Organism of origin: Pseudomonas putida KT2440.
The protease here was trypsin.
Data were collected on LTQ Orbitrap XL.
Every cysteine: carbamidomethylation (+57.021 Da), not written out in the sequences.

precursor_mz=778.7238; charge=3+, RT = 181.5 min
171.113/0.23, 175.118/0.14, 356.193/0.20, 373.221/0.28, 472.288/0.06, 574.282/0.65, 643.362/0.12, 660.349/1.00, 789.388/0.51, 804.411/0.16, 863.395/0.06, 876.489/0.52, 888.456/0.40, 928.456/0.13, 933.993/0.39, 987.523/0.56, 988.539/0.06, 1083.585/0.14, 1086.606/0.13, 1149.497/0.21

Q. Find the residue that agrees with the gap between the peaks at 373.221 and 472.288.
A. That is a gap of 99.067, so it matches valine (V) (residue mass 99.068).

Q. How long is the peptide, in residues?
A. It contains 21 residues.

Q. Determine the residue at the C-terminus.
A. It is arginine (R).

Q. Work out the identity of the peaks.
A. 175.118 y1+ +R; 373.221 y3+ +PT; 472.288 y4+ +V; 660.349 y6+ +GM; 789.388 y7+ +E; 888.456 y8+ +V; 987.523 y9+ +V; 1086.606 y10+ +V; 863.395 b7+; 1149.497 b10+ +GND; 356.193 y3-NH3+

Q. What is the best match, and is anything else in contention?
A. LYQQACVGNDVVVVEGMVPTR (99%)

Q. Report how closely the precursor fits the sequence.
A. Calculation gives m/z 778.7242, hence an error of -0.5 ppm.